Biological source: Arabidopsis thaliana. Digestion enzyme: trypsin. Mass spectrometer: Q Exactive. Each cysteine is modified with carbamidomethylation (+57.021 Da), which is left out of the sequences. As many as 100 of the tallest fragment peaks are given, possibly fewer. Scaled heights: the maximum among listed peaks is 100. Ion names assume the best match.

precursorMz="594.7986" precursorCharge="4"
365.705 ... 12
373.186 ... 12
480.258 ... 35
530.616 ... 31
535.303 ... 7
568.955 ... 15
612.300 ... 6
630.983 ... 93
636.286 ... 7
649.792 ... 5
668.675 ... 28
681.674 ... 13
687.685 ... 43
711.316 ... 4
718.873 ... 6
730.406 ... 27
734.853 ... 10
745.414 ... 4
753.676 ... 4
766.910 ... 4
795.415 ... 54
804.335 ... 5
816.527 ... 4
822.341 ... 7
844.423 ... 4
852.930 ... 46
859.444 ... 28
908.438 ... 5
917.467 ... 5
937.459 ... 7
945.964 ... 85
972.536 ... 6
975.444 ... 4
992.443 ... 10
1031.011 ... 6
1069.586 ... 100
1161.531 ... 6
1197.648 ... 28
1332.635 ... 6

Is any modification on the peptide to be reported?
Modifications to report: none.

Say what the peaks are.
480.258 is y4, 730.406 is y6 +HI, 365.705 is y6++, 859.444 is y7 +E, 972.536 is y8 +I, 1069.586 is y9 +P, 535.303 is y9++, 1197.648 is y10 +Q, 766.910 is y13++ +PTH, 795.415 is y14++ +G, 530.616 is y14+++, 852.930 is y15++ +D, 568.955 is y15+++, 917.467 is y16++ +E, 945.964 is y17++ +G, 630.983 is y17+++, 668.675 is y18+++ +L, 1031.011 is y19++ +G, 687.685 is y19+++, 844.423 is y15-NH3++, 908.438 is y16-H2O++, 937.459 is y17-NH3++, 1161.531 is b12-H2O

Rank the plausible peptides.
DSIGLGEDGPTHQPIEHIASFR (very strong, 99%)

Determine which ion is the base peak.
The ion observed at m/z 1069.586 is y9. It represents the last 9 residues (PIEHIASFR), charge 1+.

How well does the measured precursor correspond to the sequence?
The computed m/z is 594.7949; the error is therefore +6.2 ppm.

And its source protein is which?
Transketolase-1, chloroplastic (TKL-1, Q8RWV0), residues 540 to 561; it is shared, with other genes numbering 1.

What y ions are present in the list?
y4, y6, y7, y8, y9, y10, y13, y14, y15, y16, y17, y18 and y19.